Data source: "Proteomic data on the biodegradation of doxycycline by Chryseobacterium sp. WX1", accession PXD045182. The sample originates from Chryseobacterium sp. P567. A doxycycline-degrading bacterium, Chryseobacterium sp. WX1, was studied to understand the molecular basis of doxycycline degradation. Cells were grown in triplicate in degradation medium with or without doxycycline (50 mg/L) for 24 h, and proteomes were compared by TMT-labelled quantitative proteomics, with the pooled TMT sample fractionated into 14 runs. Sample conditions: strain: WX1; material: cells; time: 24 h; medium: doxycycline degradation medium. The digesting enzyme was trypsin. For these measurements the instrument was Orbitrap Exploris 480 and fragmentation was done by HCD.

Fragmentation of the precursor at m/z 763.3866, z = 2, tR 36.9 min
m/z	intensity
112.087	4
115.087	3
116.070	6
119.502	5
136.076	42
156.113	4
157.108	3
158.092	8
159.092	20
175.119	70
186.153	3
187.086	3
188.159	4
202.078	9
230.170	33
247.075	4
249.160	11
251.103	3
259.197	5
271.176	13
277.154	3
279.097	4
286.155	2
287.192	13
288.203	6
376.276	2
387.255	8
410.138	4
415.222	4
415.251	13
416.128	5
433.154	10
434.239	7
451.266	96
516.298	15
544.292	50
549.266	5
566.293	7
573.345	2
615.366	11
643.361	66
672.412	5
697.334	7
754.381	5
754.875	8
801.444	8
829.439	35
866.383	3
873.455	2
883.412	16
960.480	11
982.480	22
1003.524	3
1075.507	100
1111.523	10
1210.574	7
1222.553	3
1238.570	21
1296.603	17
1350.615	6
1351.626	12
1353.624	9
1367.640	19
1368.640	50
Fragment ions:
175.12: y1 +R
288.20: y2 +I
451.27: y3 +Y
566.29: y4 +D
697.33: y5 +M
883.41: y6 +W
982.48: y7 +V
1111.52: y8 +E
287.19: b1 +(tmt)-G
415.25: b2 +Q
544.29: b3 +E
643.36: b4 +V
829.44: b5 +W
960.48: b6 +M
1075.51: b7 +D
1238.57: b8 +Y
157.11: y1-H2O
158.09: y1-NH3
271.18: y2-NH3
434.24: y3-NH3
549.27: y4-NH3
866.38: y6-NH3
1222.55: y9-NH3
259.20: a1
387.26: a2
516.30: a3
615.37: a4
801.44: a5
1210.57: a8
754.38: parent-H2O²⁺
754.88: parent-NH3²⁺
247.08: int. MD
249.16: int. YI-CO
251.10: int. DY-CO
277.15: int. YI
279.10: int. DY
286.16: int. VW
410.14: int. MDY
433.15: int. WMD
112.09: Imm-R-NH3
136.08: Imm-Y
159.09: Imm-W
230.17: intact tag
Leading candidate: (tmt)-GQEVWMDYIR
Est. probability: 99%
PTMs: a TMT 6/10/11-plex tag on the N-terminus | Chemical formula: C66[13C]4H105N16[15N]O19S | Theoretical neutral mass: 1524.7598 Da | Precursor mass error: -0.7 ppm | Precursor neutral mass: 1524.759 Da | Order not shown by the fragments: none